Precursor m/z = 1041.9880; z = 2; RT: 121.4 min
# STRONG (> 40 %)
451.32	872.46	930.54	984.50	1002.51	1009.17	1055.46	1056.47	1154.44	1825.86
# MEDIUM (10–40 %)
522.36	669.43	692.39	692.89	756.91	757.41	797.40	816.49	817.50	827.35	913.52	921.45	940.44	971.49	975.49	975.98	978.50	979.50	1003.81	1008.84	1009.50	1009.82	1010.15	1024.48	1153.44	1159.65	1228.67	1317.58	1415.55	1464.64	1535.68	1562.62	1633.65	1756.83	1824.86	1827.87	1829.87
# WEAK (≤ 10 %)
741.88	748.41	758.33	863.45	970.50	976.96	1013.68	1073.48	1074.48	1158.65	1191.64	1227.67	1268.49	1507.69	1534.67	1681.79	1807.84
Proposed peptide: (ac)-AETEERS(ph)LDNFFAK(tmtpro)
Posterior probability: 99%
Calculated mass: 2081.9632 Da; Mass error: -0.8 ppm; Matched intensity: 39%; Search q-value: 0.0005; From protein: Protein CDV3 (Cdv3, Q4VAA2); Observed mass: 2081.961 Da; Residues the ladder does not order: A1-R6, L8-D9
Annotation: 930.54 [y5], 1056.47 [b9-H3PO4 isotope], 1055.46 [b9-H3PO4], 451.32 [y1], 1154.44 [b9 isotope], 1153.44 [b9], 522.36 [y2], 669.43 [y3], 940.44 [b8-H3PO4], 1228.67 [y8-H3PO4 isotope], 692.39 [y9-H3PO4^2+], 816.49 [y4], 827.35 [b7-H3PO4], 756.91 [y10-H3PO4^2+], 1227.67 [y8-H3PO4], 758.33 [b6], 1158.65 [y7], 1534.67 [b13-H3PO4], 976.96 [y13-NH3^2+]

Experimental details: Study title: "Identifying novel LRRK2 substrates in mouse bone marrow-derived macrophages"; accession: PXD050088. Taxonomy: Mus musculus. The peptides come from proteins digested with trypsin. The instrument was Orbitrap Eclipse, and the fragmentation method was CID.